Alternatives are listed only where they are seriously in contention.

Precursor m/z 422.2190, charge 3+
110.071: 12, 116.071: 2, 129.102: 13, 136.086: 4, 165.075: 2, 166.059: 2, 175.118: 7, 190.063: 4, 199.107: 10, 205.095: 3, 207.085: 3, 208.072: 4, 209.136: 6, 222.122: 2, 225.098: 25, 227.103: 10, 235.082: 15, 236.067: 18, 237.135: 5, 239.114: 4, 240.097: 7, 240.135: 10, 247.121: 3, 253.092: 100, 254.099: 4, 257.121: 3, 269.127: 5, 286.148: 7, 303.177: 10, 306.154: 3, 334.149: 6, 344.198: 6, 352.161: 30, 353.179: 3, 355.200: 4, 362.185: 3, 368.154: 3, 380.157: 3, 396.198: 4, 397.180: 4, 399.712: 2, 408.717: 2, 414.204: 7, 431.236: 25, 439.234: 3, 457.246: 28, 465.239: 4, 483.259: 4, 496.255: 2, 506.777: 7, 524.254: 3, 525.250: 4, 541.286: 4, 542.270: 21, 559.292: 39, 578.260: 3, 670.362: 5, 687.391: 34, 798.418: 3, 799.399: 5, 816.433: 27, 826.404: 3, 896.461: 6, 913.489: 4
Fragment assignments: {"175.118": "y1", "303.177": "y2", "431.236": "y3", "559.292": "y4", "687.391": "y5", "344.198": "y5(2+)", "816.433": "y6", "408.717": "y6(2+)", "913.489": "y7", "457.246": "y7(2+)", "506.777": "y8(2+)", "253.092": "b2", "352.161": "b3", "578.260": "b5", "286.148": "y2-NH3", "414.204": "y3-NH3", "541.286": "y4-H2O", "542.270": "y4-NH3", "670.362": "y5-NH3", "798.418": "y6-H2O", "799.399": "y6-NH3", "399.712": "y6-H2O(2+)", "896.461": "y7-NH3", "235.082": "b2-H2O", "334.149": "b3-H2O", "225.098": "a2", "199.107": "internal PE-CO", "227.103": "internal PE", "237.135": "internal HV", "355.200": "internal PEK", "483.259": "internal PEKQ", "110.071": "Imm-H"}
Best match: DHVPEKQQQR [0.99]
Formula: C52H85N19O18 | Monoisotopic mass: 1263.6320 Da | Precursor mass error: +2.5 ppm | Explained intensity: 77% | Bond coverage: 8 of 9 | Residues the ladder does not order: D1-H2

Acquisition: Origin (species): Oryctolagus cuniculus. Sample conditions: strain: paternal line R; material: seminal plasma; extract: 1D SDS-PAGE gel slices, in-gel trypsin digest. Digestion: trypsin. Acquisition instrument: TripleTOF 5600.